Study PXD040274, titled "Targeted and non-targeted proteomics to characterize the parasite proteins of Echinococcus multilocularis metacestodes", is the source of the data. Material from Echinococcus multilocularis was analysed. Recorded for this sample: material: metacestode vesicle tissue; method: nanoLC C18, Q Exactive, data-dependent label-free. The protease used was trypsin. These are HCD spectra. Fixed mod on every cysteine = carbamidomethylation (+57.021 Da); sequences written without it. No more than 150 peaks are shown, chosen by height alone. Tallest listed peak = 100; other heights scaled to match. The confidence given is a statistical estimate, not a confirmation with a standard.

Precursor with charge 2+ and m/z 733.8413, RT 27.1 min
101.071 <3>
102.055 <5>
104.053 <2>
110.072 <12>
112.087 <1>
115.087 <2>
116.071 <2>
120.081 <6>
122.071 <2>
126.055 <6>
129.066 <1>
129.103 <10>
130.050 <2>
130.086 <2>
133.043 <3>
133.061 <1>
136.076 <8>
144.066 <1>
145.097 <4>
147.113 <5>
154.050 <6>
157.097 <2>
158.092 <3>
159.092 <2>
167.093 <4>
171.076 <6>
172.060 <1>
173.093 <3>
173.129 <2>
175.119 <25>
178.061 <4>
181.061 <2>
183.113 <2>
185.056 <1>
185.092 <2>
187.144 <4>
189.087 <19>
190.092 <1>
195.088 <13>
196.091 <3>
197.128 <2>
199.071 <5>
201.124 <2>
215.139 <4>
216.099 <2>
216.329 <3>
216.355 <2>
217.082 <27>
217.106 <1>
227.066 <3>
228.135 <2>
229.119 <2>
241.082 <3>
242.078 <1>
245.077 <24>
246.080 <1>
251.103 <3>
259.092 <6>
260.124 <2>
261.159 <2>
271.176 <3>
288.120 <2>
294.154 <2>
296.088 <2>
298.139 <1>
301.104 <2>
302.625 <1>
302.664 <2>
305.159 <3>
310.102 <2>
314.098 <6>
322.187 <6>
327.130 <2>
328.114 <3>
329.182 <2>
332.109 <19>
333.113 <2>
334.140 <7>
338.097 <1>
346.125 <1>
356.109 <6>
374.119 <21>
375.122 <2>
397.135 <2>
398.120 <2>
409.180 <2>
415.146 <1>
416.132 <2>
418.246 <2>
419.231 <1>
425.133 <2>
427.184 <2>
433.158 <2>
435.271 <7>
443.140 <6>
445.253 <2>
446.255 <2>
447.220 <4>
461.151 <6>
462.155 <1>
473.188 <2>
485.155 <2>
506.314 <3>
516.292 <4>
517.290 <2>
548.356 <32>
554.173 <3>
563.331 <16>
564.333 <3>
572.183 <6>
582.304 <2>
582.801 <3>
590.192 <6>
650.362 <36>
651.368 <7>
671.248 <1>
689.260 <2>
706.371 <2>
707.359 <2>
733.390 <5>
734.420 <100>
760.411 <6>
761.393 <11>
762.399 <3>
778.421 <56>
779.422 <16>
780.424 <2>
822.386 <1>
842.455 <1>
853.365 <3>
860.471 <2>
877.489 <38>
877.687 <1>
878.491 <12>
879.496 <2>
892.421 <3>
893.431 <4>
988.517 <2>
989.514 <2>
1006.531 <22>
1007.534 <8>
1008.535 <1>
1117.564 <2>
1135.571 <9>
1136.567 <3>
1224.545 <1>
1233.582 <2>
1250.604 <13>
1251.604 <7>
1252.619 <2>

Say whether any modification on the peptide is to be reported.
No.

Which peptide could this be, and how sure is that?
SEDEEVQSGALFR
Estimated confidence: firm

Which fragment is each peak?
101.07: imm Q | 102.06: imm E | 112.09: imm R-17 | 120.08: imm F | 129.07: int(GA) | 158.09: y(1)-17 | 175.12: y(1) | 189.09: a(2) | 190.09: a(2) 13C | 199.07: b(2)-18 | 201.12: int(EV-28) | 216.10: int(QS) | 217.08: b(2) | 227.07: int(ED-18) | 228.14: int(VQ) | 229.12: int(EV) | 241.08: int(EE-18) | 245.08: int(ED) | 246.08: int(ED) 13C | 259.09: int(EE) | 261.16: int(LF) | 305.16: y(2)-17 | 314.10: b(3)-18 | 322.19: y(2) | 329.18: int(SGAL) | 332.11: b(3) | 333.11: b(3) 13C | 356.11: int(EDE-18) | 374.12: int(EDE) | 375.12: int(EDE) 13C | 418.25: y(3)-17 | 433.16: a(4) | 435.27: y(3) | 443.14: b(4)-18 | 461.15: b(4) | 462.16: b(4) 13C | 473.19: int(DEEV) | 506.31: y(4) | 563.33: y(5) | 564.33: y(5) 13C | 572.18: b(5)-18 | 590.19: b(5) | 650.36: y(6) | 651.37: y(6) 13C | 671.25: b(6)-18 | 689.26: b(6) | 760.41: y(7)-18 | 761.39: y(7)-17 | 762.40: y(7)-17 13C | 778.42: y(7) | 779.42: y(7) 13C | 780.42: y(7) 13C2 | 877.49: y(8) | 878.49: y(8) 13C | 879.50: y(8) 13C2 | 988.52: y(9)-18 | 989.51: y(9)-18 13C | 1006.53: y(9) | 1007.53: y(9) 13C | 1008.54: y(9) 13C2 | 1117.56: y(10)-18 | 1135.57: y(10) | 1136.57: y(10) 13C | 1233.58: y(11)-17 | 1250.60: y(11) | 1251.60: y(11) 13C
Likely co-fragmented peptide: GHVDYGYGPTNGPHTWCLTCHAAAGAR (4+, m/z 732.33): 195.09: b(2) | 294.15: b(3) | 409.18: b(4) | 445.25: y(5) | 516.29: y(6)